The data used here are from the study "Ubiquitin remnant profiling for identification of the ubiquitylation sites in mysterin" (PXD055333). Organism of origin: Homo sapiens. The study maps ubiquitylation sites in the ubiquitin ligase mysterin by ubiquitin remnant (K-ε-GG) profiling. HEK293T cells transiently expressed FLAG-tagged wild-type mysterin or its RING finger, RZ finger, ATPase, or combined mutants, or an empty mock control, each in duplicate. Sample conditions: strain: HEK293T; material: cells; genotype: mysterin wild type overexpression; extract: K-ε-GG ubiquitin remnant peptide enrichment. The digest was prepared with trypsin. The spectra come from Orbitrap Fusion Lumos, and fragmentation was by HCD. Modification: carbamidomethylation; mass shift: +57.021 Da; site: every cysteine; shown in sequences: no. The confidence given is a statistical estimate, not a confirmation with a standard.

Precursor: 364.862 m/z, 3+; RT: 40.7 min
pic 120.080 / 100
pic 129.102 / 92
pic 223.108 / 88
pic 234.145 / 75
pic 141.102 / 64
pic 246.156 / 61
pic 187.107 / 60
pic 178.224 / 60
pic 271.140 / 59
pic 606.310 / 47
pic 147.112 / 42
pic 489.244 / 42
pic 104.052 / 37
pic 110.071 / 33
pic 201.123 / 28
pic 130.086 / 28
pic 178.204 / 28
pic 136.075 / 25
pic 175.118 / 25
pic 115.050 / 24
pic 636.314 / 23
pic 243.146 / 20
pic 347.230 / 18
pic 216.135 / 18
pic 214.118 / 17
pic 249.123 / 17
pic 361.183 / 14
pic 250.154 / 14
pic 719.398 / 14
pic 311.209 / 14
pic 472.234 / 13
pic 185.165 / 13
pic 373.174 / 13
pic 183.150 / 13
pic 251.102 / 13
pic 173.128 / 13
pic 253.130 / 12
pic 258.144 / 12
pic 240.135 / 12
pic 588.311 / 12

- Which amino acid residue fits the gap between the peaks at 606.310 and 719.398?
  The separation is 113.088, consistent with leucine or isoleucine (L/I) at residue mass 113.084.

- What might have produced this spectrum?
  MK[GG]LGSDISK (prob. 99%)

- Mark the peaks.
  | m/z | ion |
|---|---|
| 147.112 | y1 |
| 234.145 | y2 |
| 347.230 | y3 |
| 606.310 | y6 |
| 719.398 | y7 |
| 129.102 | y1-H2O |
| 130.086 | y1-NH3 |
| 216.135 | y2-H2O |
| 240.135 | int. LGS-H2O |
| 258.144 | int. LGS |
| 373.174 | int. LGSD |
| 104.052 | immonium M |

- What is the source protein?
  Helicase MOV-10 (MOV10, Q9HCE1), residues 93 to 101.